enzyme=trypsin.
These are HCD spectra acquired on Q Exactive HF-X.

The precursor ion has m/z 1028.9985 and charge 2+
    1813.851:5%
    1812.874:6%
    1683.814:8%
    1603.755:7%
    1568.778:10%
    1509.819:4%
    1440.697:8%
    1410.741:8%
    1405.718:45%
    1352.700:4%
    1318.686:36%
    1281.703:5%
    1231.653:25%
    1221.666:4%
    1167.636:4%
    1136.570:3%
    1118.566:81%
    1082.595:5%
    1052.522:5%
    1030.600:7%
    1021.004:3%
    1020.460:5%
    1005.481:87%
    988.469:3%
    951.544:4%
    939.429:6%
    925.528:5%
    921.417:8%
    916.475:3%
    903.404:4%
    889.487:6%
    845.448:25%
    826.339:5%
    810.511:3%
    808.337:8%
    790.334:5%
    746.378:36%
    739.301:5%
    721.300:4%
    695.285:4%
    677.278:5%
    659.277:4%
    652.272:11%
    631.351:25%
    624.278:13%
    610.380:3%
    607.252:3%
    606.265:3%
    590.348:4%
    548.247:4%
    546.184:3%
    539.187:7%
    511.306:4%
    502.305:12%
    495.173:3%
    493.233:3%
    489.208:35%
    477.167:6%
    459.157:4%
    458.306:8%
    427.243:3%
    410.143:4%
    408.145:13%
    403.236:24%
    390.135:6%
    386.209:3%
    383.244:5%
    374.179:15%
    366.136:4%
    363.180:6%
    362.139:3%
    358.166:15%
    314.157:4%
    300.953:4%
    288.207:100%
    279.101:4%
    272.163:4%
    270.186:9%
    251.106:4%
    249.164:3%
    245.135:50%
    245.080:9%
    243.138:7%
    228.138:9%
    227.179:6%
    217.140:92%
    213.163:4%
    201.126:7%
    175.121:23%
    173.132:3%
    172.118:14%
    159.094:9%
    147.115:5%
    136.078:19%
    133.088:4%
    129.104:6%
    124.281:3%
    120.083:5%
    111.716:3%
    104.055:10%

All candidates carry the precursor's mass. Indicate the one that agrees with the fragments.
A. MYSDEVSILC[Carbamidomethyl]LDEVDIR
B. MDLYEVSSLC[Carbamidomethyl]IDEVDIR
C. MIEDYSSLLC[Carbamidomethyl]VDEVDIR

C, which is MIEDYSSLLC[Carbamidomethyl]VDEVDIR. Matched b and y ions by option: 6 for A, 8 for B and 21 for C.

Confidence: high
Fragment annotation:
288.207,y2
217.140,a2
1005.481,y8
1118.566,y9
245.135,b2
1405.718,y12
1318.686,y11
746.378,y6
489.208,b4
845.448,y7
1231.653,y10
631.351,y5
403.236,y3
175.121,y1
136.078,imm. Y
358.166,int(IED)
374.179,b3
624.278,a5
408.145,int(EDY)
502.305,y4
652.272,b5
1568.778,y13
104.055,imm. M
245.080,int(ED)
921.417,b8-H2O
1683.814,y14
808.337,b7-H2O
201.126,int(SL)
243.138,int(IE)
939.429,b8
227.179,int(LL)
390.135,int(EDY-H2O)
826.339,b7
739.301,b6
251.106,int(YS)
721.300,b6-H2O
366.136,int(DYS)
279.101,int(DY)
173.132,int(SL-CO)
386.209,y3-NH3